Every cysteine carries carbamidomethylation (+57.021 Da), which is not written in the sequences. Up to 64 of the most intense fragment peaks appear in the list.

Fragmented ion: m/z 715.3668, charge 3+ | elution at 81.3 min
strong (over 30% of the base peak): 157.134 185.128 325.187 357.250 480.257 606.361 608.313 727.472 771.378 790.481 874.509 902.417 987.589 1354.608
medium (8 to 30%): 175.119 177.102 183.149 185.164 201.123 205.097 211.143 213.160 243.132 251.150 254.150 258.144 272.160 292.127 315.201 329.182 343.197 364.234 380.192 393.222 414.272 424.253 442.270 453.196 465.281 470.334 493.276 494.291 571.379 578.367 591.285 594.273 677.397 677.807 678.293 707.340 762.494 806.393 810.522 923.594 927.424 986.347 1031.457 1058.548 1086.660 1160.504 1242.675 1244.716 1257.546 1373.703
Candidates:
- ALLELHLPPEEMYQSFAR (99%)
Precursor mass error: +0.6 ppm | Share of listed intensity explained: 54% | Cleavages seen: 12 of 17 | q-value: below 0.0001 | Protein match: EF2, translation elongation factor 2 (EF2, D7FZQ6) | Protein positions: 203-220 | Species: Ectocarpus siliculosus | Observed mass: 2143.079 Da | Order not fixed by the main ion series: A1-L2, L3-H6, F16-A17
Interpreted peaks: 157.13 [a2]; 175.12 [y1]; 183.15 [internal-LP-CO]; 185.13 [b2]; 211.14 [internal-LP]; 243.13 [internal-LE]; 251.15 [internal-LH]; 292.13 [internal-YQ]; 364.23 [internal-LHL]; 380.19 [internal-ELH]; 393.22 [y3]; 453.20 [internal-PPEE]; 480.26 [y4]; 493.28 [internal-LELH]; 591.29 [y5-NH3]; 608.31 [y5]; 677.40 [b6]; 677.81 [y11++]; 771.38 [y6]; 790.48 [b7]; 902.42 [y7]; 1031.46 [y8]; 1160.50 [y9]; 1242.68 [b11]; 1257.55 [y10]; 1354.61 [y11]; 1373.70 [b12]
Likely also present: ALSAVLM(+15.99)GVTLPLK/2 at m/z 714.93, with 272.16 [b3]; 343.20 [b4]; 357.25 [y3]; 470.33 [y4]; 571.38 [y5]; 727.47 [y7]; 874.51 [y8]; 987.59 [y9]; 1086.66 [y10]

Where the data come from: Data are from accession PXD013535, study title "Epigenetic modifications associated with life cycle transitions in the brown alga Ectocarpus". Taxonomy: Ectocarpus siliculosus. Recorded for this sample: strain: Ec32; material: histones from isolated nuclei; extract: acid-extracted histones, SDS-PAGE gel band, protease digest. Digestion was done with trypsin. The peptide ions were fragmented by HCD; the mass spectrometer was Q Exactive HF-X.